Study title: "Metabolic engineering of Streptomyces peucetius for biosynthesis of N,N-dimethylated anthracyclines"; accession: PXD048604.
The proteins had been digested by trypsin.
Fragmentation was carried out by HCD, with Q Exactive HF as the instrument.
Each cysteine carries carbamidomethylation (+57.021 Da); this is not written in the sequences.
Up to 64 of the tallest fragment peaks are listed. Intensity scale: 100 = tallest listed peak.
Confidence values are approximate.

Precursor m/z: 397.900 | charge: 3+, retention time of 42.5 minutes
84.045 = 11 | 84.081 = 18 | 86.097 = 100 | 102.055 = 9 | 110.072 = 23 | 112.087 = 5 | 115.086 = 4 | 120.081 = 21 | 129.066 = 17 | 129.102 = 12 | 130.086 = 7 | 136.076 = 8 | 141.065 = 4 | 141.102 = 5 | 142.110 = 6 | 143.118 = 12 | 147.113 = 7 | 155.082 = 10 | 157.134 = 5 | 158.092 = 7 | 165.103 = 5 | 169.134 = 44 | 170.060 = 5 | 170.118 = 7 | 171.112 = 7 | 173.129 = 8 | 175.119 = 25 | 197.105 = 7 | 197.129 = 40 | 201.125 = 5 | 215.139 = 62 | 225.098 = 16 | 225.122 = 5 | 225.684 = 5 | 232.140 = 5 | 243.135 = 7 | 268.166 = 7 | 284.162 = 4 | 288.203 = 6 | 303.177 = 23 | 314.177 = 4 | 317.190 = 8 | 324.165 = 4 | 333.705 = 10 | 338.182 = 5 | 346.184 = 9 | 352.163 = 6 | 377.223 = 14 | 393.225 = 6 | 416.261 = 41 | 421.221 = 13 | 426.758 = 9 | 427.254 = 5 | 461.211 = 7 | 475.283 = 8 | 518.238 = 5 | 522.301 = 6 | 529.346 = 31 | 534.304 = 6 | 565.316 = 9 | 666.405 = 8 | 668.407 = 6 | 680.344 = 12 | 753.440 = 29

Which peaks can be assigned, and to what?
y1 (175.12); y2 (232.14); y3 (303.18); y4 (416.26); y5 (529.35); y6 (666.41); y6++ (333.71); y7 (753.44); y7++ (377.22); y8++ (426.76); y9++ (475.28); y9+++ (317.19); b2 (243.14); y1-NH3 (158.09); b2-H2O (225.12); a1 (102.06); a2 (215.14); AG internal (129.07); PV-CO internal (169.13); SH-CO internal (197.11); PV internal (197.13); SH internal (225.10); PVS internal (284.16); VSH internal (324.17); SHL internal (338.18); PVSH internal (421.22); PVSHL internal (534.30); imm(E-H2O) (84.05); imm(L/I) (86.10); imm(H) (110.07); imm(R-NH3) (112.09)

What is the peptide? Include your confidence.
EIPVSHLLAGR [99%]